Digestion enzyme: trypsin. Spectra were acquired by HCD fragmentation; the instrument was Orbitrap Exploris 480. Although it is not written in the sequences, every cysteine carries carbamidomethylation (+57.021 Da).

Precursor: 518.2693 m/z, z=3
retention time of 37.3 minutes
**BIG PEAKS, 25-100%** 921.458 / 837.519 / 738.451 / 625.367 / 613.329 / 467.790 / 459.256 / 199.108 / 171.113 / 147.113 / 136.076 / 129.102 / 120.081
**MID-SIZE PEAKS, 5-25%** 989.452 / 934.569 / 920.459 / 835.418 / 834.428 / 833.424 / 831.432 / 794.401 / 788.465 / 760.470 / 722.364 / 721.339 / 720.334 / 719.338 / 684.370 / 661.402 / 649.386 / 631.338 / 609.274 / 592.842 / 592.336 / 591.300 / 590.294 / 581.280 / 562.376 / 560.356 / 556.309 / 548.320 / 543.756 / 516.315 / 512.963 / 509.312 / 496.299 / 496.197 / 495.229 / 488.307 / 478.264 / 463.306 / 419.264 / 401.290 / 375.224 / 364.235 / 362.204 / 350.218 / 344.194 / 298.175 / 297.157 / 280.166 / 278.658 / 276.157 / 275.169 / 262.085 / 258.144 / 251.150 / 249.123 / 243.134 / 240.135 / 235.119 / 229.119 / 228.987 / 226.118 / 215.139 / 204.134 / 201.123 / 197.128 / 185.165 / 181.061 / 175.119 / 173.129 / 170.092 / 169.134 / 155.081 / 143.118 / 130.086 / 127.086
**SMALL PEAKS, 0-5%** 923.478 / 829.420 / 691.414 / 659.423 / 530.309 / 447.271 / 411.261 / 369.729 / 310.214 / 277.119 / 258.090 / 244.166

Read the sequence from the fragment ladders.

A neutral mass of 1551.786 Da follows from the precursor at m/z 518.2693 with charge 3+.

Start at 19.018 (water plus a proton) and follow the y series from the C-terminus:
y1 147.113: +128.095 = K
y2 204.134: +57.021 = G
y4 362.204: +158.070 = a gap, perhaps A + S, or G + T
y5 459.256: +97.052 = P
y6 556.309: +97.053 = P
y7 613.329: +57.020 = G
y8 684.370: +71.041 = A
y9 831.432: +147.062 = F
Remainder from the last y ion to MH+: 721.36 = unidentified residues

b ladder from the N-terminus, baseline proton = 1.007:
b2 262.085: +261.078 = a gap, perhaps C(+57.02) + T, or M(+15.99) + N
b4 496.197: +234.112 = a gap, perhaps A + Y, or F + S, or H + P
b5 609.274: +113.077 = L/I
b6 722.364: +113.090 = L/I

These singly charged ions give only part of the sequence: [261.078 Da][234.112 Da]LLFAGPP[158.070 Da]GK. I and L are not distinguished.

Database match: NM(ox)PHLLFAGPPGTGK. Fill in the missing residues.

261.078: NM(ox), 261.078 by calculation
234.112: PH, 234.112 by calculation
158.070: GT, 158.069 by calculation
Whole peptide: calculated 1551.787 Da, measured 1551.786.

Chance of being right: 0.99
What each peak is: 147.11 (y1) | 204.13 (y2) | 362.20 (y4) | 459.26 (y5) | 556.31 (y6) | 278.66 (y6(2+)) | 613.33 (y7) | 684.37 (y8) | 831.43 (y9) | 262.09 (b2) | 496.20 (b4) | 609.27 (b5) | 722.36 (b6) | 129.10 (y1-H2O) | 130.09 (y1-NH3) | 344.19 (y4-H2O) | 226.12 (internal AGP) | 364.24 (internal HLL) | 120.08 (immonium F)